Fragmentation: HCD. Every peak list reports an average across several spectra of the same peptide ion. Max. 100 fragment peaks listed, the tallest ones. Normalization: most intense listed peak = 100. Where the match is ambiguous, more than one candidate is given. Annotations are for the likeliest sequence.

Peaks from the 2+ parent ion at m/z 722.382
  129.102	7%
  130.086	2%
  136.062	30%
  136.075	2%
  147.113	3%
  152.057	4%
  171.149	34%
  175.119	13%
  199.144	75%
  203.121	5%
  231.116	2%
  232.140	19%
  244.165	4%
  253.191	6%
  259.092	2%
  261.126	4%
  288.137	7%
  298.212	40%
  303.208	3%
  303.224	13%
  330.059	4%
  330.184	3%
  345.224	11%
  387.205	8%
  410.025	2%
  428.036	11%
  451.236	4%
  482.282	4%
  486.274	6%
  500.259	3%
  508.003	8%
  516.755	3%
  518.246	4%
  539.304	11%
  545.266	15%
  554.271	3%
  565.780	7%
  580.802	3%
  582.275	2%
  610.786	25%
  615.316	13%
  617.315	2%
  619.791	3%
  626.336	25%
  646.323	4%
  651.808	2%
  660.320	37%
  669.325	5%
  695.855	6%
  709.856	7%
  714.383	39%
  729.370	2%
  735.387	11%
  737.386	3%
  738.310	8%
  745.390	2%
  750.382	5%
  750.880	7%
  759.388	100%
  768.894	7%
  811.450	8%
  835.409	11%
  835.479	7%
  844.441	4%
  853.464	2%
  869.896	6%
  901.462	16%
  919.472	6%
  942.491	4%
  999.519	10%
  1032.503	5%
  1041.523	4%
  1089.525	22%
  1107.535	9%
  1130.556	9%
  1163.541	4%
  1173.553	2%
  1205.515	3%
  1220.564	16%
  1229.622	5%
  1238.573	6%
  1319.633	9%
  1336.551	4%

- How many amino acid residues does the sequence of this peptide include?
  The peptide is 14 residues long.

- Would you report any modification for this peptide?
  Yes. Modification list: oxidation on M4.

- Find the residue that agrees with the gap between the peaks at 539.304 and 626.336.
  The difference is 87.032, which corresponds to serine (S), residue mass 87.032.

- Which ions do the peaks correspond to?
  175.119 (y1 +R) | 232.140 (y2 +G) | 345.224 (y3 +I) | 482.282 (y4 +H) | 539.304 (y5 +G) | 626.336 (y6 +S) | 811.450 (y8 +GK) | 942.491 (y9 +M) | 999.519 (y10 +G) | 500.259 (y10++) | 199.144 (b2 +VV) | 298.212 (b3 +V) | 171.149 (a2)

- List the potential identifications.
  {"VVVM[+15.9949]GMGKSGHIGR": "very high"}

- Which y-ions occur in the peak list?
  y1, y2, y3, y4, y5, y6, y8, y9 and y10.

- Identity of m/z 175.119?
  m/z 175.119 is labelled y1, which refers to the last residue (R), charge 1+.

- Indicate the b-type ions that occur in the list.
  b2 and b3.

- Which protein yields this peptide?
  Arabinose 5-phosphate isomerase KdsD (kdsD, P45395), residues 52 to 65.